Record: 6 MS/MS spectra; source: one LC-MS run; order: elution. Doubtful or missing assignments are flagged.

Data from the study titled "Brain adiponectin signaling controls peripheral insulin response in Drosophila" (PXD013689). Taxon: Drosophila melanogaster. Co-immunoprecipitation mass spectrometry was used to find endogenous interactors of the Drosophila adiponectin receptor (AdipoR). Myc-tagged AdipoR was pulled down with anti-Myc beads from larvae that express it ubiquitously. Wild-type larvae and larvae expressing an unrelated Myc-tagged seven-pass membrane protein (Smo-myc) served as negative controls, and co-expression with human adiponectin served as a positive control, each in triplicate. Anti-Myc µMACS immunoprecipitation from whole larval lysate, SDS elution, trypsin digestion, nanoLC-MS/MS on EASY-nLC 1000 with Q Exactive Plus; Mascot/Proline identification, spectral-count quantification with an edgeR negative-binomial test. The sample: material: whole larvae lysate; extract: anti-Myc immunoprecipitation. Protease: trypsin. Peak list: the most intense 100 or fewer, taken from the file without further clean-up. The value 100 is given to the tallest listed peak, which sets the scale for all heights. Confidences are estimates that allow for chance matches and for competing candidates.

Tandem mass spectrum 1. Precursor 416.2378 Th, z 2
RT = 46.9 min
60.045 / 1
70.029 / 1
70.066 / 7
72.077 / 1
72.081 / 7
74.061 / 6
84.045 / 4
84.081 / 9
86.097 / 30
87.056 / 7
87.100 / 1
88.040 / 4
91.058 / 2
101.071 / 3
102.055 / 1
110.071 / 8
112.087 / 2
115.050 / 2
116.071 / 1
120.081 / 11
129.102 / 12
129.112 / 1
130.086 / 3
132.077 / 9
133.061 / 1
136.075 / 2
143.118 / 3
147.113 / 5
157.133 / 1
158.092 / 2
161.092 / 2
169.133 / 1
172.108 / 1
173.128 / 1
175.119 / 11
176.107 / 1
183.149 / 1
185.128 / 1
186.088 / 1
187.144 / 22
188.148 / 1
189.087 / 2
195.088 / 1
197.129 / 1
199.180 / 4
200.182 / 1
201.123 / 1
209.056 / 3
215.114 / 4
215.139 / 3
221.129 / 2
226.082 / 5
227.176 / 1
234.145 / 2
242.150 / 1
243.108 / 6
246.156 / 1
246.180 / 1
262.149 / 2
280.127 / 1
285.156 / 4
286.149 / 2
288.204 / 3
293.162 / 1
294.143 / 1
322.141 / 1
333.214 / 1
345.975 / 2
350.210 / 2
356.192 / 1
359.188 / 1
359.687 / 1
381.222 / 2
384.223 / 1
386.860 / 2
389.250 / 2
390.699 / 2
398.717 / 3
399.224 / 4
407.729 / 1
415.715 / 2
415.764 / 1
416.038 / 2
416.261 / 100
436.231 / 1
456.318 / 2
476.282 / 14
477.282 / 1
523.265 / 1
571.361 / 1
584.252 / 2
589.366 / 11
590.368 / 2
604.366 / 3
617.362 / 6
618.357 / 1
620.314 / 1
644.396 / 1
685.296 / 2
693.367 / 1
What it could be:
1. NQLSTLR: 0.75
2. other: 0.25
Measured neutral mass: 830.461 Da
Annotated peaks: 86.097 = immonium L/I, 476.282 = y4, 589.366 = y5, 175.119 = y1, 87.056 = a1, 243.108 = b2, 74.061 = immonium T, 226.082 = b2-NH3, 215.114 = a2, 84.045 = immonium Q-NH3, 101.071 = immonium Q, 288.204 = y2, 389.250 = y3, 158.092 = y1-NH3, 350.210 = y6-H2O++, 590.368 = y5 isotope, 112.087 = immonium R-NH3, 356.192 = b3, 129.112 = immonium R, 477.282 = y4 isotope, 60.045 = immonium S, 87.100 = immonium L/I isotope, 571.361 = y5-H2O

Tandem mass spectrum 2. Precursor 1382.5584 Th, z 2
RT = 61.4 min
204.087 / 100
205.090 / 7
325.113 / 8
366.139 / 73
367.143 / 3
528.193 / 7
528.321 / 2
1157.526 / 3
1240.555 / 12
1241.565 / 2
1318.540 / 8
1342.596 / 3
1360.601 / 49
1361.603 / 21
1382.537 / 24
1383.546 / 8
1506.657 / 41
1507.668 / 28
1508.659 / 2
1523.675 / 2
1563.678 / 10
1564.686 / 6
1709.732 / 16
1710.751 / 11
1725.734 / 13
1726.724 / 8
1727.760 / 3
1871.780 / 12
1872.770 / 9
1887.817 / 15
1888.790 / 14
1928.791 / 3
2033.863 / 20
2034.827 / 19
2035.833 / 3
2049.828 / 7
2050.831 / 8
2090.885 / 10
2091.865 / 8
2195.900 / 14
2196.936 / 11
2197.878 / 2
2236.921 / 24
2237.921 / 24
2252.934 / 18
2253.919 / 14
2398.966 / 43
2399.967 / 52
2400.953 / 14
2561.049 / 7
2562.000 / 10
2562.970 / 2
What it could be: unknown
Measured neutral mass: 2763.102 Da

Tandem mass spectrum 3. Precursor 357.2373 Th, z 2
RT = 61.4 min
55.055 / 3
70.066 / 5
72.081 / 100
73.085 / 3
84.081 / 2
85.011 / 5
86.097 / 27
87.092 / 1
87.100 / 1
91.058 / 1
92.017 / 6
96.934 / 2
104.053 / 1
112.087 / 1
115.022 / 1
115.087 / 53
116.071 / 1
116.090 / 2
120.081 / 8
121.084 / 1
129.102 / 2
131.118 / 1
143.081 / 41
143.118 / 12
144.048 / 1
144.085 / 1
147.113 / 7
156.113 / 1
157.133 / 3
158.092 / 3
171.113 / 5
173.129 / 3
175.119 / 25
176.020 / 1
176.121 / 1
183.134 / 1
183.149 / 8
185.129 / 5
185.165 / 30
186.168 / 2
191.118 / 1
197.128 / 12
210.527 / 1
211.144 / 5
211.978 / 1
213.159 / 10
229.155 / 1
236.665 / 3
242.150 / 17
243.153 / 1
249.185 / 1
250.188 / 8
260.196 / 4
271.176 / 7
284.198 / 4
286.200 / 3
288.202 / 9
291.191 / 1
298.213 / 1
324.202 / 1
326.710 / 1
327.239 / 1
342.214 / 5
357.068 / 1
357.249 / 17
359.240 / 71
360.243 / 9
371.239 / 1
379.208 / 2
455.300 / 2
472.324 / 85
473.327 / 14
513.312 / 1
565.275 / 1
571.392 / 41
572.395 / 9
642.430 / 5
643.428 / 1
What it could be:
1. AAVIALR: 0.90
Calculated monoisotopic mass: 712.4596 Da | Explained intensity: 84% | Bonds covered: 6 of 6 | Measured neutral mass: 712.460 Da
Annotated peaks: 72.081 = immonium V, 472.324 = y4, 359.240 = y3, 115.087 = a2, 571.392 = y5, 143.081 = b2, 185.165 = internal VI-CO, 86.097 = immonium L/I, 175.119 = y1, 242.150 = b3, 473.327 = y4 isotope, 143.118 = internal AV-CO, 213.159 = internal VI, 572.395 = y5 isotope, 288.202 = y2, 360.243 = y3 isotope, 271.176 = y2-NH3, 342.214 = y3-NH3, 642.430 = y6, 171.113 = internal AV, 185.129 = internal IA, 284.198 = internal AVI, 73.085 = immonium V isotope, 286.200 = y5++, 157.133 = internal IA-CO, 236.665 = y4++, 158.092 = y1-NH3, 455.300 = y4-NH3, 186.168 = internal VI-CO isotope, 116.090 = a2 isotope, 87.100 = immonium L/I isotope, 298.213 = internal IAL, 176.121 = y1 isotope, 643.428 = y6 isotope, 144.085 = b2 isotope, 243.153 = b3 isotope, 112.087 = immonium R-NH3

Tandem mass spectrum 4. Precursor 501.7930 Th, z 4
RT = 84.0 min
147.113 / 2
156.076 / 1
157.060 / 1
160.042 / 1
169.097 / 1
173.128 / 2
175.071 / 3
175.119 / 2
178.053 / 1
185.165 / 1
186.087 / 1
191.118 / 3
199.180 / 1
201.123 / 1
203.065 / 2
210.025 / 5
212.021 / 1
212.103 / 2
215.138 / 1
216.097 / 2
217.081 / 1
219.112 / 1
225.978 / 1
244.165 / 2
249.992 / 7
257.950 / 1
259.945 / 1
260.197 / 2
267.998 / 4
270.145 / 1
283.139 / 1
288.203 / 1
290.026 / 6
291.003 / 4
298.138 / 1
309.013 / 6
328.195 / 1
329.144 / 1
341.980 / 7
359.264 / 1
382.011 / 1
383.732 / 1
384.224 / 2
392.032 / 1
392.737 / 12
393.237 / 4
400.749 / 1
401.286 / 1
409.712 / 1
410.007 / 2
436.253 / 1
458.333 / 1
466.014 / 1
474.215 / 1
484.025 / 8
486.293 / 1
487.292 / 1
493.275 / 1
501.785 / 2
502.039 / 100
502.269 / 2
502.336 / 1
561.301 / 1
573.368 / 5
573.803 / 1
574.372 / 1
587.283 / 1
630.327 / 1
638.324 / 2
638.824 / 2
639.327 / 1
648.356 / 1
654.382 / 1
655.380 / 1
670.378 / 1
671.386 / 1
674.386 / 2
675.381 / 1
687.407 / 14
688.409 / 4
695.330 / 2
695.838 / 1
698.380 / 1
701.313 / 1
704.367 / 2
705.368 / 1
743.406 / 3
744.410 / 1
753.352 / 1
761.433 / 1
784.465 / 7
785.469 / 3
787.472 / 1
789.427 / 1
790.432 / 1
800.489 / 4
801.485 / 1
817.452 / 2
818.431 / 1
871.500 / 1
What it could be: unassigned
Measured neutral mass: 2003.143 Da

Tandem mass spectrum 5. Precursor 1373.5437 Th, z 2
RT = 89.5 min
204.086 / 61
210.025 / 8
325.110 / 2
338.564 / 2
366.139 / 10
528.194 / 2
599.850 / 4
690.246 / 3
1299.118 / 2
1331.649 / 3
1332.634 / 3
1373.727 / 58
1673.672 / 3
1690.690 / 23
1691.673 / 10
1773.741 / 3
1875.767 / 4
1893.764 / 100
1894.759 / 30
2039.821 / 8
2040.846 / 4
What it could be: none found
Measured neutral mass: 2745.073 Da

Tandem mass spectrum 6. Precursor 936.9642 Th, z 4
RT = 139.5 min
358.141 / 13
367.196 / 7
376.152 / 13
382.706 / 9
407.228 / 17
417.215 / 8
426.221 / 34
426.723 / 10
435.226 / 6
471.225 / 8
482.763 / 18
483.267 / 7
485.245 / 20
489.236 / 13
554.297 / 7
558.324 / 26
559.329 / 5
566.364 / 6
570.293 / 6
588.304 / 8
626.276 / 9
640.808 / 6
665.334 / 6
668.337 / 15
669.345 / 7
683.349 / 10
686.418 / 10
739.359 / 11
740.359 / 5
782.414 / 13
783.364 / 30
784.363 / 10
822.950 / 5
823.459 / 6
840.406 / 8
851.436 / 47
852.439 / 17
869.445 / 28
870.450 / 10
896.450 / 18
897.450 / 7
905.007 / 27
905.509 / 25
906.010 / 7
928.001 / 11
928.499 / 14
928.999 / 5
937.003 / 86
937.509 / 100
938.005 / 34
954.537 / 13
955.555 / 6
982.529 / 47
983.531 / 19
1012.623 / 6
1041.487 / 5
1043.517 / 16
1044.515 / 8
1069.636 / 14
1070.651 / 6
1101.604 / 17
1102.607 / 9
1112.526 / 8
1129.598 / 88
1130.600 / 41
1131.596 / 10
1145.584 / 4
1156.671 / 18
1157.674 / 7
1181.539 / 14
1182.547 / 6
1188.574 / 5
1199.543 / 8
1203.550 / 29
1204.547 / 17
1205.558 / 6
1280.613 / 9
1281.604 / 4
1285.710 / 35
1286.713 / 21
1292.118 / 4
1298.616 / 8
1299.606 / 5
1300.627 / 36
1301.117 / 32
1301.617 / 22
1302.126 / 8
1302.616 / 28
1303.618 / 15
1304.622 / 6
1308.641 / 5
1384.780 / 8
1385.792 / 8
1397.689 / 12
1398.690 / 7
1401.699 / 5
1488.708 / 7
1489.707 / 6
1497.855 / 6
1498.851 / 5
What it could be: no confident match
Measured neutral mass: 3743.828 Da